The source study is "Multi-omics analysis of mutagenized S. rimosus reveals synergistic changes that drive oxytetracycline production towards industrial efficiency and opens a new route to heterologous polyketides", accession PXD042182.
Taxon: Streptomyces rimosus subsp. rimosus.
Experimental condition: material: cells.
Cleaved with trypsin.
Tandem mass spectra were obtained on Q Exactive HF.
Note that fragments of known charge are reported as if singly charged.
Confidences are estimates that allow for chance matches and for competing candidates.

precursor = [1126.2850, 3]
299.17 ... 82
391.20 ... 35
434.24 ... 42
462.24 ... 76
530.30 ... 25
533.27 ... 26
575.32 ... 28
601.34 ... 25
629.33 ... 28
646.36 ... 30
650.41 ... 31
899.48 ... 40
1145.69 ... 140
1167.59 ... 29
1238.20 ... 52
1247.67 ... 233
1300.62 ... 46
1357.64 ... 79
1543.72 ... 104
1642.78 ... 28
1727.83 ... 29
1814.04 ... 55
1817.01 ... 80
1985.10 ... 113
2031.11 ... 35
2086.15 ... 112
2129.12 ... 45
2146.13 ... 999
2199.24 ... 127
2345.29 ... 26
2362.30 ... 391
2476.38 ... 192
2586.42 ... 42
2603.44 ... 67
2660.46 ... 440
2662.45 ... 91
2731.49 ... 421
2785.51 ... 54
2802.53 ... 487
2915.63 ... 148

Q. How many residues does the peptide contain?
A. 30 residues long.

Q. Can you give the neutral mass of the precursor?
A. Mass (neutral) 3375.833 Da, computed as (m/z − 1.00728) × 3.

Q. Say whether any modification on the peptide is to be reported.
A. None.

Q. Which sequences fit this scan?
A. ALNYLAAGQIYLTGNPLLTEDLRPEHIKPR
P(correct): 99%
Runners-up: none

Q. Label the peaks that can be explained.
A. 2802.53 = y25, 2660.46 = y23, 2731.49 = y24, 2362.30 = y20, 2915.63 = y26, 1145.69 = y9, 2199.24 = y19, 1985.10 = y17, 2086.15 = y18, 299.17 = b3, 462.24 = b4, 2603.44 = y22, 1814.04 = y15, 2785.51 = y25-17, 1238.20 = y21^2, 2586.42 = y22-17, 434.24 = a4, 391.20 = int LNY, 650.41 = y5, 646.36 = b6, 575.32 = b5, 629.33 = b6-17

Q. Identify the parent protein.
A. Probable phosphoketolase (xfp, A0ABY3YVD1), residues 21 to 50.

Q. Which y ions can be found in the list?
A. y5, y9, y15, y17, y18, y19, y20, y21, y22, y23, y24, y25 and y26.

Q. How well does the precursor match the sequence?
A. m/z calculated: 1126.2840. Resulting error: +0.8 ppm.